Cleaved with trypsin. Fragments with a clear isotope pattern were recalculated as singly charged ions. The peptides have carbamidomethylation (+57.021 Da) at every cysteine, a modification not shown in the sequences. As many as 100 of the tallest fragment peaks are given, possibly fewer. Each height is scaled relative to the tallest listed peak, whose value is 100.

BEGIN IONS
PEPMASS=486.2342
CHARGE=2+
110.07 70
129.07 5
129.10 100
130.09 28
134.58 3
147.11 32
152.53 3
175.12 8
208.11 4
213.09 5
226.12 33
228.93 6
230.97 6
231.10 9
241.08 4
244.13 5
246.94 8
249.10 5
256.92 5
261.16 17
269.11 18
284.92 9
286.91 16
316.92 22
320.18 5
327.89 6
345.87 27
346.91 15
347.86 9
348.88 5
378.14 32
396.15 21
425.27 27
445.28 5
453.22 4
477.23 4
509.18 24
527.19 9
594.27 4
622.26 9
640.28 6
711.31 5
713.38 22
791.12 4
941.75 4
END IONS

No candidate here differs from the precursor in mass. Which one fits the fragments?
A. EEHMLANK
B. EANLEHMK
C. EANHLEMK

EEHMLANK, choice A. Totals of matched b and y ions: 8 for A, 1 for B and 1 for C.

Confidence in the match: 99%
Identified fragments: immonium H at 110.07; y1-H2O at 129.10; y1-NH3 at 130.09; y1 at 147.11; a2 at 231.10; b2-H2O at 241.08; y2-NH3 at 244.13; y2 at 261.16; int(HM) at 269.11; b3-H2O at 378.14; b3 at 396.15; y4 at 445.28; precursor-H2O 2+ at 477.23; b4-H2O at 509.18; b4 at 527.19; b5-H2O at 622.26; b5 at 640.28; b6 at 711.31; y6 at 713.38